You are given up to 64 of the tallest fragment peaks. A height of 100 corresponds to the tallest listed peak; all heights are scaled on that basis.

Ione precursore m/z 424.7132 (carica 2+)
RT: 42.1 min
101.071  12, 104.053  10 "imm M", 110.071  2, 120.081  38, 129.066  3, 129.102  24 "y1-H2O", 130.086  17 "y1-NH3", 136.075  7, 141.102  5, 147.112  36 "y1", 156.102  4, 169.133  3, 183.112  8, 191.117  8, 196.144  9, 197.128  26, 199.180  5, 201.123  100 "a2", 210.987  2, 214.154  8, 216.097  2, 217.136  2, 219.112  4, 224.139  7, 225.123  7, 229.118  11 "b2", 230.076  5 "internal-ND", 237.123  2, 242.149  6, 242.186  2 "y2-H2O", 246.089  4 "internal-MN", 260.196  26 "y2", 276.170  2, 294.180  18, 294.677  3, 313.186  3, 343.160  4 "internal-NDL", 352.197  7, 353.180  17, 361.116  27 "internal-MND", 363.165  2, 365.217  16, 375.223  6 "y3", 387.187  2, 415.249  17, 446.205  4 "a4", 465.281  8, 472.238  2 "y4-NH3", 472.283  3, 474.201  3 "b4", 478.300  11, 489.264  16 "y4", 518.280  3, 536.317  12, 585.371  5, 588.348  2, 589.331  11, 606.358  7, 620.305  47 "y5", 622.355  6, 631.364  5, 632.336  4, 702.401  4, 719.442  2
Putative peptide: DLMNDLK 99%
Mods: none; Chemical formula: C35H61N9O13S; Calculated monoisotopic mass: 847.4110 Da; Error: +1.1 ppm; Matched intensity: 50%; Cleavages seen: 5 of 6; Source protein: Annexin (LOC116308481, A0A6P8JAL5); Neutral mass: 847.412 Da
Another precursor seems to contribute: QLQLAFK, charge 2, m/z 424.26; its peaks: b2 (242.15) | y2 (294.18) | y3 (365.22) | y4 (478.30) | y5 (606.36) | y6 (719.44)

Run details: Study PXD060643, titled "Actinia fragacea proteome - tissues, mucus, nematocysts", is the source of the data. The analysed material came from Actinia fragacea. Sample conditions: material: nematocysts; extract: SDT buffer protein extract, trypsin digest. Proteins were cut into peptides with trypsin. Mass spectrometer used: Q Exactive HF.